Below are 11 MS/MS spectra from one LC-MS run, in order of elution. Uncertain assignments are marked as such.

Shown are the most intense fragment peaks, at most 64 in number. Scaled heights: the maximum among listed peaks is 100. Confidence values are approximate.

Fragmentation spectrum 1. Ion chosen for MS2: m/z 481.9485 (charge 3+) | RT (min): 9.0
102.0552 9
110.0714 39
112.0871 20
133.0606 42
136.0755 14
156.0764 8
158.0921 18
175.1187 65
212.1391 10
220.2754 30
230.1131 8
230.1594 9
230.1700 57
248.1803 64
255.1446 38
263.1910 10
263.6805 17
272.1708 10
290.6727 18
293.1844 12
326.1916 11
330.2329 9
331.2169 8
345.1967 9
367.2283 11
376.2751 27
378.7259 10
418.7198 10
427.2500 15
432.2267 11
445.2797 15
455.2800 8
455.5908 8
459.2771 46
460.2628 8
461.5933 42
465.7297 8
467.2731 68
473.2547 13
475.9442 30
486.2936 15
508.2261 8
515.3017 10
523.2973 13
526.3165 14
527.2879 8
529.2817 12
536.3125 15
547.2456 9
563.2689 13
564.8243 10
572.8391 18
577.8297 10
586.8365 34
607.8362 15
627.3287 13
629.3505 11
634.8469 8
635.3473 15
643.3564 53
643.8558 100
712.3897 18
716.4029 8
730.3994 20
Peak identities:
* 175.1187 = y(1)
* 272.1708 = y(2)
* 527.2879 = y(5)
* 486.2936 = y(7)^2+
* 473.2547 = b(3)
* 459.2771 = b(5)^2+
* 536.3125 = b(7)^2+
* 586.8365 = b(8)^2+
* 158.0921 = y(1)-NH3
* 255.1446 = y(2)-NH3
* 577.8297 = b(8)-H2O^2+
* 475.9442 = precursor-H2O^3+
* 102.0552 = imm(E)
* 112.0871 = imm(R-NH3)
* 230.1700 = intact tag
Top hit: [TMT6plex]-GGESK[TMT6plex]PGTPR [0.50]
Observed mass: 1442.824 Da

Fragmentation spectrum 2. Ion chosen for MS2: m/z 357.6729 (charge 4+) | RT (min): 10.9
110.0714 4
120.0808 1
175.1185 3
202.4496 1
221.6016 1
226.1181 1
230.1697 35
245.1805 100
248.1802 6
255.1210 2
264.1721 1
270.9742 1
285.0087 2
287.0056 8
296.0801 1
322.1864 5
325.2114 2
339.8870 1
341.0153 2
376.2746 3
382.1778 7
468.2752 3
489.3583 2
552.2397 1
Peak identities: nothing assigned
Top hit: no peptide assigned
Observed mass: 1426.662 Da

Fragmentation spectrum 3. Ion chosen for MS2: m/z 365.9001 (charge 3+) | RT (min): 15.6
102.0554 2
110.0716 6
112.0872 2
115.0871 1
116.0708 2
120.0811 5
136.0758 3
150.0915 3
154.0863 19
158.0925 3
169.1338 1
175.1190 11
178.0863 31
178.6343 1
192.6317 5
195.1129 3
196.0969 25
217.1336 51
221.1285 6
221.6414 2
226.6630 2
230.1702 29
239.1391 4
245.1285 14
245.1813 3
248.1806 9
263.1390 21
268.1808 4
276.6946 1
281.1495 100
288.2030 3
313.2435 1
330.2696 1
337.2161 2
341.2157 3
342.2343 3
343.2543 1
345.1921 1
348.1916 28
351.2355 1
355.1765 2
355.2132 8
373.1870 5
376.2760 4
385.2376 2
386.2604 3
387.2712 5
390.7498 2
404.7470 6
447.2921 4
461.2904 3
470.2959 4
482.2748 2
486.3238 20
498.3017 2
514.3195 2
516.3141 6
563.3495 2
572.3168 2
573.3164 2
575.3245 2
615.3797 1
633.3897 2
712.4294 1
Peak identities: nothing assigned
Top hit: no reliable match
Observed mass: 1094.678 Da

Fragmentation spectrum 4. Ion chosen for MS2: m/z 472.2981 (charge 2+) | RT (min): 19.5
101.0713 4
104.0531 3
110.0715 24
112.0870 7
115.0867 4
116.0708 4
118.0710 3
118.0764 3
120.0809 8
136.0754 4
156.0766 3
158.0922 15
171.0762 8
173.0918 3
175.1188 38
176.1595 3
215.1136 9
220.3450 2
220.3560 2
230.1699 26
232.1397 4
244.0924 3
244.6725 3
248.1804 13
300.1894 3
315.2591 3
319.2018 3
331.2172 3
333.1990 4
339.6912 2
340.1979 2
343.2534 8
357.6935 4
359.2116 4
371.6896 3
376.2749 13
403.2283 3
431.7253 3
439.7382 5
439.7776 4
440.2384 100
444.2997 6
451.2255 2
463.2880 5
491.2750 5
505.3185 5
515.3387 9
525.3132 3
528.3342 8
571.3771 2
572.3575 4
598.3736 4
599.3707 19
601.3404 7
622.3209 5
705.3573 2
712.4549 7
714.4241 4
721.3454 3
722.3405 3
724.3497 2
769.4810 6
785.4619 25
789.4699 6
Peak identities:
* 175.1188 = y(1)
* 232.1397 = y(2)
* 528.3342 = b(3)
* 599.3707 = b(4)
* 712.4549 = b(5)
* 769.4810 = b(6)
* 158.0922 = y(1)-NH3
* 215.1136 = y(2)-NH3
* 571.3771 = a(4)
* 463.2880 = precursor-H2O^2+
* 112.0870 = imm(R-NH3)
* 230.1699 = intact tag
Top hit: [TMT6plex]-ALNALGR [0.35]; or [TMT6plex]-LANALGR [0.10]
Observed mass: 942.582 Da

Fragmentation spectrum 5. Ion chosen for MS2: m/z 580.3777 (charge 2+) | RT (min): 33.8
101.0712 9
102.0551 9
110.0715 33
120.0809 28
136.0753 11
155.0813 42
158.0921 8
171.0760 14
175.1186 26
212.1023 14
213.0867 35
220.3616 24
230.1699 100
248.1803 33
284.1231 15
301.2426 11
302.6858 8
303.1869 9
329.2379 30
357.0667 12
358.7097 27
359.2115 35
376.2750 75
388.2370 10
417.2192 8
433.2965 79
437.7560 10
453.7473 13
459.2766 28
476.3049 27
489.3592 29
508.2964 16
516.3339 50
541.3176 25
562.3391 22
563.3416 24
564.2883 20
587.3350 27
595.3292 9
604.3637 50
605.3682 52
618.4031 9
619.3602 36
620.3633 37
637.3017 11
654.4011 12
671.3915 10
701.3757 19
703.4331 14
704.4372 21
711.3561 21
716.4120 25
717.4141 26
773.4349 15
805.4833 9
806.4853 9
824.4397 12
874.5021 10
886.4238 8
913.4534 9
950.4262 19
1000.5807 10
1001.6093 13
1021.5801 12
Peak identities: nothing assigned
Top hit: unidentified
Observed mass: 1158.741 Da
Some peaks fit a peptide that may have been co-isolated: [TMT6plex]-GTAQNPDIFFQNR (3+), giving y(1) 175.1186, b(2) 388.2370, y(3) 417.2192, b(3) 459.2766, y(4) 564.2883, b(4) 587.3350, b(5) 701.3757, y(5) 711.3561, y(6) 824.4397, b(7) 913.4534

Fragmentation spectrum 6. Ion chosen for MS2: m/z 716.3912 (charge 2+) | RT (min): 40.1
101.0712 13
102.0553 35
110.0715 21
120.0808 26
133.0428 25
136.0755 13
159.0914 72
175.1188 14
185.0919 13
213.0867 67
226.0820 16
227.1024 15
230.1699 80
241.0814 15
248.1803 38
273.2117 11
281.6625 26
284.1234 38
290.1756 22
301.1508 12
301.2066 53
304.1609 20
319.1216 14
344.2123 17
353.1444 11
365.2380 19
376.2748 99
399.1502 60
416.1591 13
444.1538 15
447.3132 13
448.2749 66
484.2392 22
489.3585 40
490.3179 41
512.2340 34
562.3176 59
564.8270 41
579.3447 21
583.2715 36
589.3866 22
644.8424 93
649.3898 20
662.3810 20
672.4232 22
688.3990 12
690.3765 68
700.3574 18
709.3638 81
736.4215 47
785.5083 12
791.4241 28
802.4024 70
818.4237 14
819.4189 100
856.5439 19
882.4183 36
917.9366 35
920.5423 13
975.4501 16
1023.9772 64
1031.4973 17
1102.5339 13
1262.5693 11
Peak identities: nothing assigned
Top hit: no reliable match
Observed mass: 1430.768 Da

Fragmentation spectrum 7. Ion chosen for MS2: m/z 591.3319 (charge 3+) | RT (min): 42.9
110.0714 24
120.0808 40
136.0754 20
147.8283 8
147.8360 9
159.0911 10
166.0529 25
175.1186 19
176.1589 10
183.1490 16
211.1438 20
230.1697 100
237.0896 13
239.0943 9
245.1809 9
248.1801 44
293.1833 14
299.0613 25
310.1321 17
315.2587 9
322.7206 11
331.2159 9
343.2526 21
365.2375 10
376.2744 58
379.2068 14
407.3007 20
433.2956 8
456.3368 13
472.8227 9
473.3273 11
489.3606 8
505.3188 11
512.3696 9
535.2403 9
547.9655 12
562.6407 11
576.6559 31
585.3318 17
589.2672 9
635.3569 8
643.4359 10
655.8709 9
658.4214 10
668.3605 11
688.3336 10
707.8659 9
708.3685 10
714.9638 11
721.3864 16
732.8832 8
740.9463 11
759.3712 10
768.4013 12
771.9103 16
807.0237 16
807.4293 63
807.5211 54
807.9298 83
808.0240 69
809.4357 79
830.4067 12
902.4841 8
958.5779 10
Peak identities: nothing assigned
Top hit: no reliable match
Observed mass: 1770.974 Da

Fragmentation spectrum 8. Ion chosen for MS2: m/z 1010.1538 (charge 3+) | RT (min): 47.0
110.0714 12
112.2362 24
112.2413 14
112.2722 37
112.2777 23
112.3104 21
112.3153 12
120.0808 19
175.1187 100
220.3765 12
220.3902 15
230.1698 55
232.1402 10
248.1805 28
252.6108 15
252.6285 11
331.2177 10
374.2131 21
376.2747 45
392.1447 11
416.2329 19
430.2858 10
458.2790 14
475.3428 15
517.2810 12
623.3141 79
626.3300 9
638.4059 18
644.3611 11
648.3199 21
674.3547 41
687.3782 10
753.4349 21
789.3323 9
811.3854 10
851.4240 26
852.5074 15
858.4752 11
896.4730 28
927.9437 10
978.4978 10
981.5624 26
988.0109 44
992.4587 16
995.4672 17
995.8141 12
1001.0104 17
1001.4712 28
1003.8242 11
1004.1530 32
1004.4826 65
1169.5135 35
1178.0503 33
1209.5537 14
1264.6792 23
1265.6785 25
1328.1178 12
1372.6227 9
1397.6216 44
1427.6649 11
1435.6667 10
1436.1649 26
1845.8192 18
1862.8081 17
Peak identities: nothing assigned
Top hit: no confident match
Observed mass: 3027.440 Da
Some peaks fit a peptide that may have been co-isolated: [TMT6plex]-GETMYGWDIDAYVDR (2+), giving y(1) 175.1187, b(2) 416.2329, b(3) 517.2810, y(5) 623.3141, b(4) 648.3199, b(5) 811.3854, y(7) 851.4240, b(8) 1169.5135, y(10) 1209.5537, y(11) 1372.6227, b(10) 1397.6216, b(14) 1845.8192

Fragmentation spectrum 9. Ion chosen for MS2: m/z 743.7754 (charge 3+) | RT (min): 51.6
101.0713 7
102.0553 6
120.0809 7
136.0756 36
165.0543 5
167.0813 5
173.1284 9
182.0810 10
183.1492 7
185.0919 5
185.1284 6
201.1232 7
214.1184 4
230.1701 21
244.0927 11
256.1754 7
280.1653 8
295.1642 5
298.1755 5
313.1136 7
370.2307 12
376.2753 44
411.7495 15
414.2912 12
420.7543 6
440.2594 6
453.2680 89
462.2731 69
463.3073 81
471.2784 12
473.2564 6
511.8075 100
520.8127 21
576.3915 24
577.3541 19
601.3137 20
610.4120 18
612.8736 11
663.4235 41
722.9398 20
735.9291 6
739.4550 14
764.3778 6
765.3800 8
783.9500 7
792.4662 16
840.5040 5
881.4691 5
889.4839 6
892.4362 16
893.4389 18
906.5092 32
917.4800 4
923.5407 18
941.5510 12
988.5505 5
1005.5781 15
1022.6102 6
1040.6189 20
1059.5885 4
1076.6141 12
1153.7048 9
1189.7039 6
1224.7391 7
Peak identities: nothing assigned
Top hit: unknown
Observed mass: 2228.304 Da

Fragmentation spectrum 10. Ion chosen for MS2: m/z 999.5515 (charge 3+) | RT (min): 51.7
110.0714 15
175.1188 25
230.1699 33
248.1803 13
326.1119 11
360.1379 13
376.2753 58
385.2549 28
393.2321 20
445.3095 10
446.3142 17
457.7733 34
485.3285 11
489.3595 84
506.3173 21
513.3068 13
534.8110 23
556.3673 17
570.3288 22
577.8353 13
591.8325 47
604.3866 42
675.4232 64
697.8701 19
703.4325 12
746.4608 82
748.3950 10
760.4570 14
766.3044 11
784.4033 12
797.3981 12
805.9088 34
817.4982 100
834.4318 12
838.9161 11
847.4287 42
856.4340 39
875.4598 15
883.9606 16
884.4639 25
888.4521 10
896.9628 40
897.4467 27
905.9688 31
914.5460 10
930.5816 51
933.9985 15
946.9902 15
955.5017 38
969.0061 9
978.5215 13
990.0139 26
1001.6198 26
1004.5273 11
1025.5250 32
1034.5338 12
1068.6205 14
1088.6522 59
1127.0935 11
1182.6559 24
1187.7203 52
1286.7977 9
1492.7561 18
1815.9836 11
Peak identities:
* 376.2753 = y(1)
* 489.3595 = y(2)
* 604.3866 = y(3)
* 675.4232 = y(4)
* 746.4608 = y(5)
* 817.4982 = y(6)
* 930.5816 = y(7)
* 1001.6198 = y(8)
* 1088.6522 = y(9)
* 1187.7203 = y(10)
* 1286.7977 = y(11)
* 1815.9836 = y(16)
* 847.4287 = b(14)-NH3^2+
* 896.9628 = b(15)-NH3^2+
* 990.0139 = b(17)-NH3^2+
* 1025.5250 = b(18)-NH3^2+
* 110.0714 = imm(H)
* 230.1699 = intact tag
Top hit: [Acetyl]-AALAFGHK[TMT6plex]NPDTDTVVSALAAADLK[TMT6plex] [0.99]
Chemical formula: C128[13C]8H220N32[15N]2O41
Observed mass: 2995.633 Da

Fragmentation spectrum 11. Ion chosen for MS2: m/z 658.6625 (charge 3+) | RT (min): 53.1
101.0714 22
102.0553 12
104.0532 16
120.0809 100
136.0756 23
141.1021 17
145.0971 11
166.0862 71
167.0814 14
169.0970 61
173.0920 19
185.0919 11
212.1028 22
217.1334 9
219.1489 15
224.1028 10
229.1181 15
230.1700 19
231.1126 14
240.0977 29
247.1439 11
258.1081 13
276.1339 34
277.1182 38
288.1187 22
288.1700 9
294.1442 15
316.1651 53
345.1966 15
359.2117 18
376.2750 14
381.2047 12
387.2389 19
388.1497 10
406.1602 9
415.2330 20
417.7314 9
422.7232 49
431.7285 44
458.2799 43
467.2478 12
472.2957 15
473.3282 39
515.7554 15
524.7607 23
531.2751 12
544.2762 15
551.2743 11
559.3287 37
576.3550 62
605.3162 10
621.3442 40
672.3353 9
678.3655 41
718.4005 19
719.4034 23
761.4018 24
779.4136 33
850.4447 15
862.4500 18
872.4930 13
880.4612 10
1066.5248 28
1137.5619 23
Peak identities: nothing assigned
Top hit: unknown
Observed mass: 1972.966 Da

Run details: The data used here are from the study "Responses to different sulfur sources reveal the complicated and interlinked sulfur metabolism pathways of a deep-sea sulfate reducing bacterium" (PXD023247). The analysed material came from Oceanidesulfovibrio marinus. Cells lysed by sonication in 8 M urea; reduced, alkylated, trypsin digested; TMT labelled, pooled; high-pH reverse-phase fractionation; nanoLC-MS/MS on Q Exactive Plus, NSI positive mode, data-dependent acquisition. Conditions of this sample: run type: fraction series; strain: CS1; material: cells. The proteins were cleaved with trypsin. Fragmentation: HCD; instrument: Q Exactive Plus.